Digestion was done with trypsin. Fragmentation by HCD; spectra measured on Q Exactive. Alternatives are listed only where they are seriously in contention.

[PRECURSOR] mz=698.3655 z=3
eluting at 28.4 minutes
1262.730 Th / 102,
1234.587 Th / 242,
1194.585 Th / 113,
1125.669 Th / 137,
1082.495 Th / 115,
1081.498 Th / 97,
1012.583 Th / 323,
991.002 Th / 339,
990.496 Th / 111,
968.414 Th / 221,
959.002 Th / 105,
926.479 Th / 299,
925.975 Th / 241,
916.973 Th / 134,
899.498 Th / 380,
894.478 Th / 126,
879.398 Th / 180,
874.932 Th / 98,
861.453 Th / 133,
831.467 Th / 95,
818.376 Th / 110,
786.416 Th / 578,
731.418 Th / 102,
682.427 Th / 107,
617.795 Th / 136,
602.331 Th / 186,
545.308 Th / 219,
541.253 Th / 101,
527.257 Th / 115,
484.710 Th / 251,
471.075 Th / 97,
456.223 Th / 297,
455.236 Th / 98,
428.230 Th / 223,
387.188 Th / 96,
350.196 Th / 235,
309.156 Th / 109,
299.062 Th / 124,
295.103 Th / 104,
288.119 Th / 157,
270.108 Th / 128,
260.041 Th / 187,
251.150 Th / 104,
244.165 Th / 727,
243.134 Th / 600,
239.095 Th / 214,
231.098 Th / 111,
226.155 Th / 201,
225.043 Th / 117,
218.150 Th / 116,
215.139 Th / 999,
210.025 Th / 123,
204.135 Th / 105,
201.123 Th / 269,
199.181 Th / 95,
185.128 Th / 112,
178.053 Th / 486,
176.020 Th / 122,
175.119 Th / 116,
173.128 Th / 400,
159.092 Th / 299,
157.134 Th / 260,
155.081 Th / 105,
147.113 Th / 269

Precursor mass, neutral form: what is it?
2092.075 Da, from (m/z − 1.00728) × 3.

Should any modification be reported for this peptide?
Yes, the peptide bears oxidation on M4.

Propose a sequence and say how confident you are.
1) IEEM[+15.9949]NPTHIIISPGPGFPK (prob. 0.99)

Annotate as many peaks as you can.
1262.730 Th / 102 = y12,
1234.587 Th / 242 = none,
1194.585 Th / 113 = b10,
1125.669 Th / 137 = y11,
1082.495 Th / 115 = b9+i,
1081.498 Th / 97 = b9,
1012.583 Th / 323 = y10,
991.002 Th / 339 = none,
990.496 Th / 111 = y18(2+),
968.414 Th / 221 = b8,
959.002 Th / 105 = none,
926.479 Th / 299 = y17(2+)+i,
925.975 Th / 241 = y17(2+),
916.973 Th / 134 = y17-18(2+),
899.498 Th / 380 = y9,
894.478 Th / 126 = none,
879.398 Th / 180 = none,
874.932 Th / 98 = none,
861.453 Th / 133 = y16(2+),
831.467 Th / 95 = none,
818.376 Th / 110 = none,
786.416 Th / 578 = y8,
731.418 Th / 102 = none,
682.427 Th / 107 = none,
617.795 Th / 136 = none,
602.331 Th / 186 = y6,
545.308 Th / 219 = y5,
541.253 Th / 101 = b9(2+),
527.257 Th / 115 = none,
484.710 Th / 251 = b8(2+),
471.075 Th / 97 = none,
456.223 Th / 297 = internal PGPGF,
455.236 Th / 98 = none,
428.230 Th / 223 = none,
387.188 Th / 96 = none,
350.196 Th / 235 = y7(2+),
309.156 Th / 109 = internal PGPG,
299.062 Th / 124 = none,
295.103 Th / 104 = none,
288.119 Th / 157 = none,
270.108 Th / 128 = none,
260.041 Th / 187 = none,
251.150 Th / 104 = internal HI,
244.165 Th / 727 = y2,
243.134 Th / 600 = b2,
239.095 Th / 214 = none,
231.098 Th / 111 = none,
226.155 Th / 201 = y2-18,
225.043 Th / 117 = none,
218.150 Th / 116 = none,
215.139 Th / 999 = a2,
210.025 Th / 123 = none,
204.135 Th / 105 = none,
201.123 Th / 269 = internal IS,
199.181 Th / 95 = none,
185.128 Th / 112 = none,
178.053 Th / 486 = none,
176.020 Th / 122 = none,
175.119 Th / 116 = none,
173.128 Th / 400 = internal IS-28,
159.092 Th / 299 = none,
157.134 Th / 260 = none,
155.081 Th / 105 = internal PG,
147.113 Th / 269 = y1